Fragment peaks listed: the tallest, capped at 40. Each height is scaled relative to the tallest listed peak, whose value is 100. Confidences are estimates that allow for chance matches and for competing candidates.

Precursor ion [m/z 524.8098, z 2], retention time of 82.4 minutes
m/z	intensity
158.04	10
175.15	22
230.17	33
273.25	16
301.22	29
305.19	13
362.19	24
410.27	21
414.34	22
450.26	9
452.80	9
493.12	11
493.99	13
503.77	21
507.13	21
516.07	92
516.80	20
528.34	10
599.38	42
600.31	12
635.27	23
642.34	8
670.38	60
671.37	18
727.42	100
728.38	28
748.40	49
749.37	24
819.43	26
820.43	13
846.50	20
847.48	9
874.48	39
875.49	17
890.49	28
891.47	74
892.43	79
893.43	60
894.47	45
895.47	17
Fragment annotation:
175.15: y1+
507.13: y4+
635.27: y5+
748.40: y6+
301.22: b1+
414.34: b2+
670.38: b4+
874.48: b6+
158.04: y1-NH3+
362.19: y3-NH3+
273.25: a1+
642.34: a4+
846.50: a6+
516.07: precursor-H2O++
671.37: b4+ isotope
749.37: y6+ isotope
875.49: b6+ isotope
Proposed sequence: (+229.16)-AIQQFGR
Conf.: very likely
Lower-ranked matches: none close
Modified residues: a TMT 6/10/11-plex tag on the N-terminus; Chemical formula: C44[13C]4H78N13[15N]O12; Cleavages seen: 5 of 6; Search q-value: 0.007

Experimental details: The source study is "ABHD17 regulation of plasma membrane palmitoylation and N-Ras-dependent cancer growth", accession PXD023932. The sample was obtained from Homo sapiens. Sample details: strain: OCI-AML3; material: cells. Proteins were subjected to digestion with trypsin. The peptide ions were fragmented by CID. Fragments were measured at unit resolution, so match them within 0.5 m/z.